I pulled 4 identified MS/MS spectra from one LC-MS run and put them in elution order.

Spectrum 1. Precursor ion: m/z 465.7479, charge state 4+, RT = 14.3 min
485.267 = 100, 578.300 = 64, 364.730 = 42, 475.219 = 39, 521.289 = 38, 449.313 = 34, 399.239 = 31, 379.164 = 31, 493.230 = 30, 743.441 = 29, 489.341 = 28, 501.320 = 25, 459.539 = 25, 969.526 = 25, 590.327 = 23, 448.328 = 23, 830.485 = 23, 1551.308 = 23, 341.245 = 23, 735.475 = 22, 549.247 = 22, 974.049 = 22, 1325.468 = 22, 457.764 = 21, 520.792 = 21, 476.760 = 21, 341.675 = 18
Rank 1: YEVTVIDAPGHRDFIK, 90%
Formula: C85H130N22O25
Monoisotopic mass: 1858.9577 Da
Explained intensity: 36%
Assigned peaks:
y8	969.53
y8++	485.27
y9++	520.79
y10++	578.30
b4	493.23
y8-NH3++	476.76
b4-H2O	475.22

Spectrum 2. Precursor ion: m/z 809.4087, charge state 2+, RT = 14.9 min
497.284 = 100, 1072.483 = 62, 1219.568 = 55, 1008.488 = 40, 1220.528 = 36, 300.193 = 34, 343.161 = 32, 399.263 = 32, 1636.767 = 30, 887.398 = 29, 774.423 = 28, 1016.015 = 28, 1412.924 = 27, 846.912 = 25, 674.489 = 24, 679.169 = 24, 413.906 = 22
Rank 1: VSLVFGQM[Oxidation]NEPPGAR, 90%
Formula: C70H112N20O22S
Monoisotopic mass: 1616.7981 Da
Explained intensity: 56%
Assigned peaks:
y5	497.28
y8	887.40
y10	1072.48
y11	1219.57
b3	300.19
b4	399.26
y10-CH4SO	1008.49

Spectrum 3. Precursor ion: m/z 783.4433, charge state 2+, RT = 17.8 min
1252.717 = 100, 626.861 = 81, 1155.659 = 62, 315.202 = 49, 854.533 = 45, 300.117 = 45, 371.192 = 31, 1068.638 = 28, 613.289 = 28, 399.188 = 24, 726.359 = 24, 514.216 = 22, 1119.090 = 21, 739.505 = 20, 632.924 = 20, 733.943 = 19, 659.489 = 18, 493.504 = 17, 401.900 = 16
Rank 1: VDVPSDVDVILVAPK, 99%
Formula: C71H120N16O23
Monoisotopic mass: 1564.8712 Da
Explained intensity: 75%
Assigned peaks:
y3	315.20
y7	739.51
y8	854.53
y10	1068.64
y11	1155.66
y12	1252.72
y12++	626.86
b6	613.29
internal PSD	300.12
internal DVPS	399.19
internal PSDVD	514.22

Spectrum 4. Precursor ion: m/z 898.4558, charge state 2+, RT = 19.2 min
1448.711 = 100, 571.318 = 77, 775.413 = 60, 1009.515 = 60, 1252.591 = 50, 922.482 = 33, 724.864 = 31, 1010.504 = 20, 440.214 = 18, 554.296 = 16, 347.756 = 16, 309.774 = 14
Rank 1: AYLPVNESFGFPGELR, 90%
Formula: C84H122N20O24
Monoisotopic mass: 1794.8941 Da
Explained intensity: 90%
Assigned peaks:
y5	571.32
y7	775.41
y8	922.48
y9	1009.52
y11	1252.59
y13	1448.71
y13++	724.86
y5-NH3	554.30
internal PVNE	440.21

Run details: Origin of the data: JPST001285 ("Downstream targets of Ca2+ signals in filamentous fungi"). Mycelial lysates of GFP-tagged strains were immunoprecipitated with GFP-trap. Co-precipitated proteins were checked by SDS-PAGE and identified by LC-MS/MS on a Q Exactive. The sample: organism: Aspergillus nidulans. The proteins had been digested by trypsin. Instrument and fragmentation method: Q Exactive, HCD.